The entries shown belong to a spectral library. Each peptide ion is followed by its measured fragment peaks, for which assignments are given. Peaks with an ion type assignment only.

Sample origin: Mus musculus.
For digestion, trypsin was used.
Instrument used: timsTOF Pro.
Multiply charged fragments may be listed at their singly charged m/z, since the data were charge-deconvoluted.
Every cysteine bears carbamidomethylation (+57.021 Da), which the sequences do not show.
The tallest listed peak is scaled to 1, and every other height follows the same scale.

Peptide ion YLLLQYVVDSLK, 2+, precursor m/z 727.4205
249.159[0.40] [a2]
277.152[1.00] [b2]
462.250[0.31] [y4]
467.250[0.38] [y8-H2O²⁺]
504.281[0.24] [int LQYV]
561.325[0.30] [y5]
794.442[0.07] [b6]
823.447[0.83] [y7]
893.509[0.08] [b7]
933.514[0.23] [y8-H2O]
934.498[0.20] [y8-NH3]
951.525[0.54] [y8]
1064.595[0.89] [y9]
Confidence: secure

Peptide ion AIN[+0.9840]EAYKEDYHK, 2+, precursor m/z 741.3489
266.161[0.12] [y2-H2O]
272.158[0.11] [a3]
447.230[0.18] [y3]
479.181[0.13] [int N[+0.9840]EAY]
500.231[0.20] [b5]
562.266[0.25] [y4]
673.298[0.25] [y5-H2O]
819.400[0.11] [y6]
1017.454[0.17] [b9-H2O]
1035.464[0.13] [b9]
1053.497[0.29] [y8]
1164.520[0.24] [y9-H2O]
1165.539[0.10] [y9-NH3]
1182.553[0.17] [y9]
1198.529[0.11] [b10]
1297.575[0.47] [y10]
1481.692[1.00] [parent]
Confidence: secure